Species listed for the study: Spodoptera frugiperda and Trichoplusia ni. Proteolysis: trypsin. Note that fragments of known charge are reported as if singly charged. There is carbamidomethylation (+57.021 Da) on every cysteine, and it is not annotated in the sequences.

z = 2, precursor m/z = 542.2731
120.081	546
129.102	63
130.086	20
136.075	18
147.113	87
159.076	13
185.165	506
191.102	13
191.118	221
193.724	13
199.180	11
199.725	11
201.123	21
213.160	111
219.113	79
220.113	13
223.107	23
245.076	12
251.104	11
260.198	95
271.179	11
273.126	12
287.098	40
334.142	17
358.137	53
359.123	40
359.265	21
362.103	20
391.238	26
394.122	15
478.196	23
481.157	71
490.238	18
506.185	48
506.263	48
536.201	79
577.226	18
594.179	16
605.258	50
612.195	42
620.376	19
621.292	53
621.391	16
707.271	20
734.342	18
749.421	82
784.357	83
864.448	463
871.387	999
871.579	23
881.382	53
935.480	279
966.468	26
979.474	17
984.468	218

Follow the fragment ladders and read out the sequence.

A precursor at m/z 542.2731 with charge 2+ means a neutral mass of 1082.532 Da.

Stepping through the y ions from the C-terminus, beginning from water plus a proton (19.018):
y1 147.113: +128.095 = K
y2 260.198: +113.085 = L/I
y3 391.238: +131.040 = M
y4 506.263: +115.025 = D
y5 621.292: +115.029 = D
y6 784.357: +163.065 = Y
y7 871.387: +87.030 = S
y8 984.468: +113.081 = L/I
Delta (MH+ - last y): 99.07 = V

Record: peptide VLSYDDMLK, matched; mass 1082.532 Da, calculated. Telling L from I takes more than these masses.

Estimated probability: 99%
Interpreted peaks:
m/z 871.387: y7
m/z 185.165: a2
m/z 984.468: y8
m/z 213.160: b2
m/z 260.198: y2
m/z 147.113: y1
m/z 784.357: y6
m/z 481.157: int SYDD
m/z 129.102: y1-H2O
m/z 621.292: y5
m/z 506.263: y4
m/z 966.468: y8-H2O
m/z 391.238: y3
m/z 223.107: int SY-CO
m/z 201.123: int LS
m/z 362.103: int DDM
m/z 130.086: y1-NH3
m/z 136.075: imm Y
m/z 394.122: int YDD
m/z 251.104: int SY